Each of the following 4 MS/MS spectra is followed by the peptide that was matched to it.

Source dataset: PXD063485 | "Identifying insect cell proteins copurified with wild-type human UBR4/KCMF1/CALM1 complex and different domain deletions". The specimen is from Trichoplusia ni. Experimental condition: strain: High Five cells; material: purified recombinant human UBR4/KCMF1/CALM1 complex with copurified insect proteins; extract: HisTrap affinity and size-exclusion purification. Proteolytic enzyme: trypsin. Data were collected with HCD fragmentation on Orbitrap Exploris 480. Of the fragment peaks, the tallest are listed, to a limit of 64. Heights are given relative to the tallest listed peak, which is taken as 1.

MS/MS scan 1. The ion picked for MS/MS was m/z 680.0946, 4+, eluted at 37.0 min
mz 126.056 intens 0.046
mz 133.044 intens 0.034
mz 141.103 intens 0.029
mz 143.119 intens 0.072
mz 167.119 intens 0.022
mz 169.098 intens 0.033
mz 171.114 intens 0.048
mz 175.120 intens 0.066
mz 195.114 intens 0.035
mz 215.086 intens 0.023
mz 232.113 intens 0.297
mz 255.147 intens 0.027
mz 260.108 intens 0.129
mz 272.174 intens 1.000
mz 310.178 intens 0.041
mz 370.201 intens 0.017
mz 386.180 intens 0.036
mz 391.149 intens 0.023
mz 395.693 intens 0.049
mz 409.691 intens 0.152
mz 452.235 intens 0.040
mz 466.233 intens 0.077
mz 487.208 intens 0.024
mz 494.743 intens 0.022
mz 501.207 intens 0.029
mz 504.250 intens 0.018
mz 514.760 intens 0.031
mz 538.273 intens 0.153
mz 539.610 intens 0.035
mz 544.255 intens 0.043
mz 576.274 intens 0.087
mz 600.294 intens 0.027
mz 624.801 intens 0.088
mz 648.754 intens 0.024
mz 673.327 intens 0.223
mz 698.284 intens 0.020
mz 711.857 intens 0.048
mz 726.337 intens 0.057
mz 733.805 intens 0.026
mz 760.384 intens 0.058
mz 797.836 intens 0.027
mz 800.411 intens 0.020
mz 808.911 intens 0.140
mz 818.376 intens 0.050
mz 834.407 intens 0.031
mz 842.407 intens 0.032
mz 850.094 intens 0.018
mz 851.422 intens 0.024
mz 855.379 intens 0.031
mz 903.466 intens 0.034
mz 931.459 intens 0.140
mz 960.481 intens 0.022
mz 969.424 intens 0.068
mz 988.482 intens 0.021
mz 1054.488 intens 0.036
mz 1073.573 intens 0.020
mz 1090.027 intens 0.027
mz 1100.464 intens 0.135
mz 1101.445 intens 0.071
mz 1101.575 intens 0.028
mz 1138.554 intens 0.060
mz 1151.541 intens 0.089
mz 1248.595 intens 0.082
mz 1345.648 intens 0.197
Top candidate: VAPPHPDHHLPPPPDILDDNRDPR, probability 0.90
PTMs: none | Elemental formula: C120H181N37O36 | Calculated mass: 2716.3470 Da | Backbone bonds with an ion: 8 of 23 | Neutral mass: 2716.349 Da
Peak assignments:
mz 126.056 intens 0.046 [?]
mz 133.044 intens 0.034 [?]
mz 141.103 intens 0.029 [?]
mz 143.119 intens 0.072 [a2]
mz 167.119 intens 0.022 [?]
mz 169.098 intens 0.033 [?]
mz 171.114 intens 0.048 [b2]
mz 175.120 intens 0.066 [y1]
mz 195.114 intens 0.035 [?]
mz 215.086 intens 0.023 [?]
mz 232.113 intens 0.297 [?]
mz 255.147 intens 0.027 [y2-17]
mz 260.108 intens 0.129 [?]
mz 272.174 intens 1.000 [y2]
mz 310.178 intens 0.041 [?]
mz 370.201 intens 0.017 [?]
mz 386.180 intens 0.036 [internal DNR]
mz 391.149 intens 0.023 [?]
mz 395.693 intens 0.049 [?]
mz 409.691 intens 0.152 [?]
mz 452.235 intens 0.040 [?]
mz 466.233 intens 0.077 [?]
mz 487.208 intens 0.024 [internal HPDH]
mz 494.743 intens 0.022 [b9^2+]
mz 501.207 intens 0.029 [internal DDNR]
mz 504.250 intens 0.018 [internal PPPPD]
mz 514.760 intens 0.031 [?]
mz 538.273 intens 0.153 [?]
mz 539.610 intens 0.035 [y14^3+]
mz 544.255 intens 0.043 [internal PPHPD]
mz 576.274 intens 0.087 [?]
mz 600.294 intens 0.027 [internal PDHHL]
mz 624.801 intens 0.088 [?]
mz 648.754 intens 0.024 [?]
mz 673.327 intens 0.223 [?]
mz 698.284 intens 0.020 [?]
mz 711.857 intens 0.048 [y12^2+]
mz 726.337 intens 0.057 [?]
mz 733.805 intens 0.026 [?]
mz 760.384 intens 0.058 [y13^2+]
mz 797.836 intens 0.027 [?]
mz 800.411 intens 0.020 [?]
mz 808.911 intens 0.140 [y14^2+]
mz 818.376 intens 0.050 [?]
mz 834.407 intens 0.031 [?]
mz 842.407 intens 0.032 [?]
mz 850.094 intens 0.018 [?]
mz 851.422 intens 0.024 [b8]
mz 855.379 intens 0.031 [?]
mz 903.466 intens 0.034 [?]
mz 931.459 intens 0.140 [?]
mz 960.481 intens 0.022 [a9]
mz 969.424 intens 0.068 [?]
mz 988.482 intens 0.021 [b9]
mz 1054.488 intens 0.036 [?]
mz 1073.573 intens 0.020 [a10]
mz 1090.027 intens 0.027 [?]
mz 1100.464 intens 0.135 [?]
mz 1101.445 intens 0.071 [?]
mz 1101.575 intens 0.028 [b10]
mz 1138.554 intens 0.060 [?]
mz 1151.541 intens 0.089 [?]
mz 1248.595 intens 0.082 [?]
mz 1345.648 intens 0.197 [?]

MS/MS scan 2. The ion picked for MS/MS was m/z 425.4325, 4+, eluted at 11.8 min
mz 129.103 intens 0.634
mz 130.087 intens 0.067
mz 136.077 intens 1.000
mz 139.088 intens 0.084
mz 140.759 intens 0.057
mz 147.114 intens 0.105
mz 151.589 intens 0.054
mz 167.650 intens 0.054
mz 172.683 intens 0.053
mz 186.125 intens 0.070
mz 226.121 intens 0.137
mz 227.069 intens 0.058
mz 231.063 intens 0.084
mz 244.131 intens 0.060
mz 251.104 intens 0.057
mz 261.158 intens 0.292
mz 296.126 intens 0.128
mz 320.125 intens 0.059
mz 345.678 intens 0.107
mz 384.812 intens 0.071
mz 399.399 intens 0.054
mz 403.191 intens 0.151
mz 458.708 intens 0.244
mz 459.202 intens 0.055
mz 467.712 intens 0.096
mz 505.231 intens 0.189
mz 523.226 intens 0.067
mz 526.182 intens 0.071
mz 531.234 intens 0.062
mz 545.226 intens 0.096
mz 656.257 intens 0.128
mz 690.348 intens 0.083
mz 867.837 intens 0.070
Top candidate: NEKDDYEDGKEDNK, probability 0.90
PTMs: none | Elemental formula: C68H103N19O32 | Calculated mass: 1697.7017 Da | Backbone bonds with an ion: 6 of 13 | Neutral mass: 1697.701 Da
Peak assignments:
mz 129.103 intens 0.634 [y1-18]
mz 130.087 intens 0.067 [y1-17]
mz 136.077 intens 1.000 [Y immonium]
mz 139.088 intens 0.084 [?]
mz 140.759 intens 0.057 [?]
mz 147.114 intens 0.105 [y1]
mz 151.589 intens 0.054 [?]
mz 167.650 intens 0.054 [?]
mz 172.683 intens 0.053 [?]
mz 186.125 intens 0.070 [internal GK]
mz 226.121 intens 0.137 [?]
mz 227.069 intens 0.058 [b2-17]
mz 231.063 intens 0.084 [internal DD]
mz 244.131 intens 0.060 [y2-17]
mz 251.104 intens 0.057 [?]
mz 261.158 intens 0.292 [y2]
mz 296.126 intens 0.128 [?]
mz 320.125 intens 0.059 [?]
mz 345.678 intens 0.107 [y6^2+]
mz 384.812 intens 0.071 [?]
mz 399.399 intens 0.054 [?]
mz 403.191 intens 0.151 [y7^2+]
mz 458.708 intens 0.244 [y8-18^2+]
mz 459.202 intens 0.055 [y8-17^2+]
mz 467.712 intens 0.096 [y8^2+]
mz 505.231 intens 0.189 [y4]
mz 523.226 intens 0.067 [?]
mz 526.182 intens 0.071 [?]
mz 531.234 intens 0.062 [?]
mz 545.226 intens 0.096 [?]
mz 656.257 intens 0.128 [?]
mz 690.348 intens 0.083 [y6]
mz 867.837 intens 0.070 [?]

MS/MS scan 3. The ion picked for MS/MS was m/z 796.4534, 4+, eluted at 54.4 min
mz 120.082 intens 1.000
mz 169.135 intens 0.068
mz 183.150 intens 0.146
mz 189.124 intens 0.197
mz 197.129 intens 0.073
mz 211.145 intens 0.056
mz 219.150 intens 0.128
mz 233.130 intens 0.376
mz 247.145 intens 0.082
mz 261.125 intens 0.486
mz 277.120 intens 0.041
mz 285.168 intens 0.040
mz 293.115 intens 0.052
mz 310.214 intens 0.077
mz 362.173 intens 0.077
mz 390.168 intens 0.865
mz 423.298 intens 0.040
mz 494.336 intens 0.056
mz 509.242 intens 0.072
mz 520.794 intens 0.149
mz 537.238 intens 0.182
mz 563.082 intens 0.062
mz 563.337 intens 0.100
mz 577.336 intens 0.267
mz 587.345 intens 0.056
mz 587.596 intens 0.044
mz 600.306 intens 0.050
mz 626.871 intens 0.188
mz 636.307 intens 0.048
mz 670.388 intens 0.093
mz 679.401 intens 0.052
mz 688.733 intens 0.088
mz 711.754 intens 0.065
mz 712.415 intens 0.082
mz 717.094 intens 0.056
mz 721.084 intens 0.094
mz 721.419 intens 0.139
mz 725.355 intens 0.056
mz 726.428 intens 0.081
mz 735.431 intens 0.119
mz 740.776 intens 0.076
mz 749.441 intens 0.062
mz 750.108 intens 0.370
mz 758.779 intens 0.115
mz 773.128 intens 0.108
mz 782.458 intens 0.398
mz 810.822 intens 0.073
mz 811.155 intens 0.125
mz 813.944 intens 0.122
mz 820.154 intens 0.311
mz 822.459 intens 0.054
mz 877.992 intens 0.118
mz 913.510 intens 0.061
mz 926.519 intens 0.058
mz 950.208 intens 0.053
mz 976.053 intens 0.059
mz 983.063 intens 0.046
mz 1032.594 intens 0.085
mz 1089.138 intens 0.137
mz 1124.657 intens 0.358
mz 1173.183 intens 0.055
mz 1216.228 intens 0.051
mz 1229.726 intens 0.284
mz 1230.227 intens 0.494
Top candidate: RQPAGPKPAHIVSGTEKPVLLAPIPYEFVA, probability 0.90
PTMs: none | Elemental formula: C149H236N38O39 | Calculated mass: 3181.7652 Da | Backbone bonds with an ion: 16 of 29 | Neutral mass: 3181.784 Da
Peak assignments:
mz 120.082 intens 1.000 [F immonium]
mz 169.135 intens 0.068 [internal PV-28]
mz 183.150 intens 0.146 [internal PI-28]
mz 189.124 intens 0.197 [y2]
mz 197.129 intens 0.073 [internal PV]
mz 211.145 intens 0.056 [internal PI]
mz 219.150 intens 0.128 [internal FV-28]
mz 233.130 intens 0.376 [internal PY-28]
mz 247.145 intens 0.082 [internal FV]
mz 261.125 intens 0.486 [internal PY]
mz 277.120 intens 0.041 [internal EF]
mz 285.168 intens 0.040 [b2]
mz 293.115 intens 0.052 [internal YE]
mz 310.214 intens 0.077 [internal PVL]
mz 362.173 intens 0.077 [?]
mz 390.168 intens 0.865 [internal PYE]
mz 423.298 intens 0.040 [internal PVLL]
mz 494.336 intens 0.056 [internal PVLLA]
mz 509.242 intens 0.072 [?]
mz 520.794 intens 0.149 [b10^2+]
mz 537.238 intens 0.182 [internal PYEF]
mz 563.082 intens 0.062 [?]
mz 563.337 intens 0.100 [?]
mz 577.336 intens 0.267 [b11^2+]
mz 587.345 intens 0.056 [?]
mz 587.596 intens 0.044 [?]
mz 600.306 intens 0.050 [internal PIPYE]
mz 626.871 intens 0.188 [b12^2+]
mz 636.307 intens 0.048 [internal PYEFV]
mz 670.388 intens 0.093 [b13^2+]
mz 679.401 intens 0.052 [?]
mz 688.733 intens 0.088 [b20^3+]
mz 711.754 intens 0.065 [?]
mz 712.415 intens 0.082 [?]
mz 717.094 intens 0.056 [?]
mz 721.084 intens 0.094 [?]
mz 721.419 intens 0.139 [?]
mz 725.355 intens 0.056 [y6]
mz 726.428 intens 0.081 [b21^3+]
mz 735.431 intens 0.119 [b7]
mz 740.776 intens 0.076 [?]
mz 749.441 intens 0.062 [?]
mz 750.108 intens 0.370 [b22^3+]
mz 758.779 intens 0.115 [?]
mz 773.128 intens 0.108 [?]
mz 782.458 intens 0.398 [b23^3+]
mz 810.822 intens 0.073 [?]
mz 811.155 intens 0.125 [?]
mz 813.944 intens 0.122 [b16^2+]
mz 820.154 intens 0.311 [b24^3+]
mz 822.459 intens 0.054 [?]
mz 877.992 intens 0.118 [b17^2+]
mz 913.510 intens 0.061 [y17-18^2+]
mz 926.519 intens 0.058 [b18^2+]
mz 950.208 intens 0.053 [?]
mz 976.053 intens 0.059 [b19^2+]
mz 983.063 intens 0.046 [?]
mz 1032.594 intens 0.085 [b20^2+]
mz 1089.138 intens 0.137 [b21^2+]
mz 1124.657 intens 0.358 [b22^2+]
mz 1173.183 intens 0.055 [b23^2+]
mz 1216.228 intens 0.051 [?]
mz 1229.726 intens 0.284 [b24^2+]
mz 1230.227 intens 0.494 [b24^2+ isotope]

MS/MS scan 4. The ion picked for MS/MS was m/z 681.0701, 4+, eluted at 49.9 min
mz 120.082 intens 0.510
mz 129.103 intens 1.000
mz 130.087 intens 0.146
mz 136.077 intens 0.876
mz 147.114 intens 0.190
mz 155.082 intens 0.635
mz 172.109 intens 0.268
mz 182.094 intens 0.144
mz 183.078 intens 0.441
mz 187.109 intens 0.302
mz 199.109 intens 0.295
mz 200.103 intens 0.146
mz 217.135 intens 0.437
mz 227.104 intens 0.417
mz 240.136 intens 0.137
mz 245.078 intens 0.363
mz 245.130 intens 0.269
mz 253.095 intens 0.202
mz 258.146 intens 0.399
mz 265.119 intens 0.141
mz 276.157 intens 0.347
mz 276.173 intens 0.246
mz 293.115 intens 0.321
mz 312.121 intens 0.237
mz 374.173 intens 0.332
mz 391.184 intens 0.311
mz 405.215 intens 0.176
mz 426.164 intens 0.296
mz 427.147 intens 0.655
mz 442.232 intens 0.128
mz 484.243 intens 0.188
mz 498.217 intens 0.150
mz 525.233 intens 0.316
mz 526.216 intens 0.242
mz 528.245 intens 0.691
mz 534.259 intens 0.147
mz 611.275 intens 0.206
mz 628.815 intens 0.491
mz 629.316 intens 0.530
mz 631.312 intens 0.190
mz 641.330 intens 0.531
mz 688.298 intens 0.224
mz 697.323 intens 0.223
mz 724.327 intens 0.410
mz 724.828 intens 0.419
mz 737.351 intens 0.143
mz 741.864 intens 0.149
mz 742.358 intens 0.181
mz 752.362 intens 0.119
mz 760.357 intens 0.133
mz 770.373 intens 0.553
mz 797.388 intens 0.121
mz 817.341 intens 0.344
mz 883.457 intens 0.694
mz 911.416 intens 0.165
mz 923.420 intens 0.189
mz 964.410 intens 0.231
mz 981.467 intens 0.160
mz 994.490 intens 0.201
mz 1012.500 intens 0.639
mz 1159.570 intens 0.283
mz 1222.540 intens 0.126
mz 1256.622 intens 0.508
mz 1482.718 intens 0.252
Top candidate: QAEDVYEFKEPEPFELELHDEK, probability 0.99
PTMs: none | Elemental formula: C123H177N27O43 | Calculated mass: 2720.2494 Da | Backbone bonds with an ion: 12 of 21 | Neutral mass: 2720.251 Da
Peak assignments:
mz 120.082 intens 0.510 [F immonium]
mz 129.103 intens 1.000 [y1-18]
mz 130.087 intens 0.146 [y1-17]
mz 136.077 intens 0.876 [Y immonium]
mz 147.114 intens 0.190 [y1]
mz 155.082 intens 0.635 [?]
mz 172.109 intens 0.268 [a2]
mz 182.094 intens 0.144 [b2-18]
mz 183.078 intens 0.441 [b2-17]
mz 187.109 intens 0.302 [?]
mz 199.109 intens 0.295 [internal EP-28]
mz 200.103 intens 0.146 [b2]
mz 217.135 intens 0.437 [internal PF-28]
mz 227.104 intens 0.417 [internal EP]
mz 240.136 intens 0.137 [?]
mz 245.078 intens 0.363 [internal ED]
mz 245.130 intens 0.269 [internal PF]
mz 253.095 intens 0.202 [internal HD]
mz 258.146 intens 0.399 [y2-18]
mz 265.119 intens 0.141 [internal YE-28]
mz 276.157 intens 0.347 [y2]
mz 276.173 intens 0.246 [internal FK]
mz 293.115 intens 0.321 [internal YE]
mz 312.121 intens 0.237 [b3-17]
mz 374.173 intens 0.332 [internal EPF]
mz 391.184 intens 0.311 [y3]
mz 405.215 intens 0.176 [internal EFK]
mz 426.164 intens 0.296 [b4-18]
mz 427.147 intens 0.655 [b4-17]
mz 442.232 intens 0.128 [y7^2+]
mz 484.243 intens 0.188 [internal KEPE]
mz 498.217 intens 0.150 [?]
mz 525.233 intens 0.316 [b5-18]
mz 526.216 intens 0.242 [b5-17]
mz 528.245 intens 0.691 [y4]
mz 534.259 intens 0.147 [internal EFKE]
mz 611.275 intens 0.206 [b10-18^2+]
mz 628.815 intens 0.491 [y10^2+]
mz 629.316 intens 0.530 [y10^2+ isotope]
mz 631.312 intens 0.190 [?]
mz 641.330 intens 0.531 [y5]
mz 688.298 intens 0.224 [b6-18]
mz 697.323 intens 0.223 [?]
mz 724.327 intens 0.410 [b12-18^2+]
mz 724.828 intens 0.419 [b12-18^2+ isotope]
mz 737.351 intens 0.143 [?]
mz 741.864 intens 0.149 [y12^2+]
mz 742.358 intens 0.181 [?]
mz 752.362 intens 0.119 [y6-18]
mz 760.357 intens 0.133 [?]
mz 770.373 intens 0.553 [y6]
mz 797.388 intens 0.121 [y13-18^2+]
mz 817.341 intens 0.344 [b7-18]
mz 883.457 intens 0.694 [y7]
mz 911.416 intens 0.165 [?]
mz 923.420 intens 0.189 [?]
mz 964.410 intens 0.231 [b8-18]
mz 981.467 intens 0.160 [?]
mz 994.490 intens 0.201 [y8-18]
mz 1012.500 intens 0.639 [y8]
mz 1159.570 intens 0.283 [y9]
mz 1222.540 intens 0.126 [b10-17]
mz 1256.622 intens 0.508 [y10]
mz 1482.718 intens 0.252 [y12]